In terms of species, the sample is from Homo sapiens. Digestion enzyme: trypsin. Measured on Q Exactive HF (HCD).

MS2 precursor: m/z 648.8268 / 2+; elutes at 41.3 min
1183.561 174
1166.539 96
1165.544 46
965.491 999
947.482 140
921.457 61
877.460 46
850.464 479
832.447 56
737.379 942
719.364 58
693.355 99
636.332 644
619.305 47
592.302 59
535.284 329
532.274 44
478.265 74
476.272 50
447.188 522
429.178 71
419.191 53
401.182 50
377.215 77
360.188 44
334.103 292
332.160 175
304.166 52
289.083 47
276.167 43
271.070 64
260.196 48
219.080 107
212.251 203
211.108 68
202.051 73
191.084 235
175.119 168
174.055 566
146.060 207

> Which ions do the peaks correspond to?
175.119 is y1+ +R, 276.167 is y2+ +T, 377.215 is y3+ +T, 478.265 is y4+ +T, 535.284 is y5+ +G, 636.332 is y6+ +T, 737.379 is y7+ +T, 850.464 is y8+ +L, 965.491 is y9+ +D, 1183.561 is y10+ +W(+31.99), 332.160 is b2+ +LW(+31.99), 447.188 is b3+ +D, 360.188 is y3-NH3+, 619.305 is y6-NH3+, 719.364 is y7-H2O+, 832.447 is y8-H2O+, 947.482 is y9-H2O+, 1165.544 is y10-H2O+, 1166.539 is y10-NH3+, 429.178 is b3-H2O+, 304.166 is a2+, 419.191 is a3+, 334.103 is internal W(+31.99)D

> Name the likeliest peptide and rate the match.
LW(+31.99)DLTTGTTTR [high]

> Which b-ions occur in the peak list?
b2 and b3.

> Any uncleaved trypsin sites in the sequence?
Missed cleavages: none.

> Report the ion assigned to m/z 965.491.
The identity of the m/z 965.491 peak is y9+: the last 9 residues (DLTTGTTTR), charge 1+.